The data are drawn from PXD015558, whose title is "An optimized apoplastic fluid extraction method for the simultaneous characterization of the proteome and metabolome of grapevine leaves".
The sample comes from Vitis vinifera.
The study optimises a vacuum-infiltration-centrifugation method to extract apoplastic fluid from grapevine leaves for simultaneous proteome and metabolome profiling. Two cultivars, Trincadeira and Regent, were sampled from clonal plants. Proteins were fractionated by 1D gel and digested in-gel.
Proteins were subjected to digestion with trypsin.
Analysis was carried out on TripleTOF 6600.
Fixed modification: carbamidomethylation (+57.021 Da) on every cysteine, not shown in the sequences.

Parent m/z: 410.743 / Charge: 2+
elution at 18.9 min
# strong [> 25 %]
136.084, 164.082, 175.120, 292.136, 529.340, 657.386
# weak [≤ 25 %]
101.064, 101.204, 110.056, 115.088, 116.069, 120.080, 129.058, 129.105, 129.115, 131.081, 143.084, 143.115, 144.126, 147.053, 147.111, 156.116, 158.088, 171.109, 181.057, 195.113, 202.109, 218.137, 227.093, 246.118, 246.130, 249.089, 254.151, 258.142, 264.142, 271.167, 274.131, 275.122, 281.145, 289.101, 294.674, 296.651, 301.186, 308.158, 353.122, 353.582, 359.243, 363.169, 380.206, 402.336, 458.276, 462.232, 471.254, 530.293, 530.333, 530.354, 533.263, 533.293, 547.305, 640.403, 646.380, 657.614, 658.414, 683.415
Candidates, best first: {"(+26)-HQAVALR": 0.80}
Fragment matches: 129.115 (imm. R); 136.084 (a(1)); 143.115 (AV-CO internal); 158.088 (y(1)-NH3); 164.082 (b(1)); 171.109 (AV internal); 175.120 (y(1)); 258.142 (b(5)-H2O++); 264.142 (a(2)); 271.167 (y(2)-NH3); 274.131 (b(2)-H2O); 275.122 (b(2)-NH3); 292.136 (b(2)); 359.243 (y(3)); 363.169 (b(3)); 462.232 (b(4)); 529.340 (y(5)); 533.293 (b(5)); 640.403 (y(6)-NH3); 646.380 (b(6)); 657.386 (y(6))